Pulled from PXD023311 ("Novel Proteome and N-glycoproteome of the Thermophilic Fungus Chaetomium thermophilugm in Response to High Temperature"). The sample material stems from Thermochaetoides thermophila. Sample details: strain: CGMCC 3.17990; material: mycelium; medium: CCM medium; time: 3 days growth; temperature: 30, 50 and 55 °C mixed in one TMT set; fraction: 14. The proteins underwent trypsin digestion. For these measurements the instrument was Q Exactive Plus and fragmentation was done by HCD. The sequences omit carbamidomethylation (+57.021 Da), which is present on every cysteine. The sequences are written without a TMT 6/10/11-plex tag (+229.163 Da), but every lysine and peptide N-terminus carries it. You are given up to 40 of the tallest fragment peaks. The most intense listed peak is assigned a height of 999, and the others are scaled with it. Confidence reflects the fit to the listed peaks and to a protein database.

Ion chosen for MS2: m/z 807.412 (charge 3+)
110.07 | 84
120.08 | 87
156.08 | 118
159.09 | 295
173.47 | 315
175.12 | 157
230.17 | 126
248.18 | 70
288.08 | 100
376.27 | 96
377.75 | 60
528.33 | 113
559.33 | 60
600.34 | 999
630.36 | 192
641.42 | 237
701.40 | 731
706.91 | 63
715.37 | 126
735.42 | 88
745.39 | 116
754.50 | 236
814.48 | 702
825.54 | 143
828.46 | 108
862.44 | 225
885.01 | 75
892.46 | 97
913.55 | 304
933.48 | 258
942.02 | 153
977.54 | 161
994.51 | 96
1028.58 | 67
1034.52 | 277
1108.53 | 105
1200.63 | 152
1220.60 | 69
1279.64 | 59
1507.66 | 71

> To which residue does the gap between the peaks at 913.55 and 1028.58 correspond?
The interval measures 115.03 and matches asparagine (N) with deamidation, residue mass 115.03.

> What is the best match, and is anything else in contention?
ELSAALVN(+0.98)GDWTAFDPQTVR, 0.98

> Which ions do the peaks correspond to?
imm. F (120.08), imm. W (159.09), y1 (175.12), whole tag (230.17), int. N(+0.98)GD (288.08), b3 (559.33), y5 (600.34), b4 (630.36), b5 (701.40), y6 (715.37), b6 (814.48), y7 (862.44), b7 (913.55), y8 (933.48), b8 (1028.58), y9 (1034.52), b10 (1200.63), y10 (1220.60)

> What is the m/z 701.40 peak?
m/z 701.40 is identified as b5, representing the first 5 residues (ELSAA), charge 1+.